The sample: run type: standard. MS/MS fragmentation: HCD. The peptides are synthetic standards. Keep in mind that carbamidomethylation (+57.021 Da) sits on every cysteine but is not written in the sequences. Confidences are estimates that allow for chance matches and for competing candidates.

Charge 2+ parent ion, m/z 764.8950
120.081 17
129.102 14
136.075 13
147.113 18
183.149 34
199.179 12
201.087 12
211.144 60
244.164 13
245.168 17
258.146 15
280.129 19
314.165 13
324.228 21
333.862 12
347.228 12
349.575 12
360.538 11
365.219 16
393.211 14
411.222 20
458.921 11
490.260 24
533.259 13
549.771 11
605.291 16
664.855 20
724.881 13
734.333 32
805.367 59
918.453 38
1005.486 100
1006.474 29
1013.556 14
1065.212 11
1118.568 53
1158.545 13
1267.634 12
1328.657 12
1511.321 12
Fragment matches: 129.102 -> y1-H2O | 147.113 -> y1 | 183.149 -> PL-CO internal | 201.087 -> b2 | 211.144 -> PL internal | 258.146 -> y2-NH3 | 280.129 -> b3-H2O | 324.228 -> PLL internal | 393.211 -> b4-H2O | 411.222 -> b4 | 490.260 -> y4 | 605.291 -> y5 | 664.855 -> y12^2+ | 734.333 -> y6 | 805.367 -> y7 | 918.453 -> y8 | 1005.486 -> y9 | 1118.568 -> y10
Rank 1: EAPLLSLAEDSQQK
P(correct): 0.99
Mods: none
Elemental formula: C65H109N17O25
Theoretical neutral mass: 1527.7781 Da
Mass error: -1.7 ppm
Share of listed intensity explained: 66%
Backbone bonds with an ion: 9 of 13
Observed mass: 1527.775 Da
Order taken from the database: E1-A2, P3-L4, S11-Q13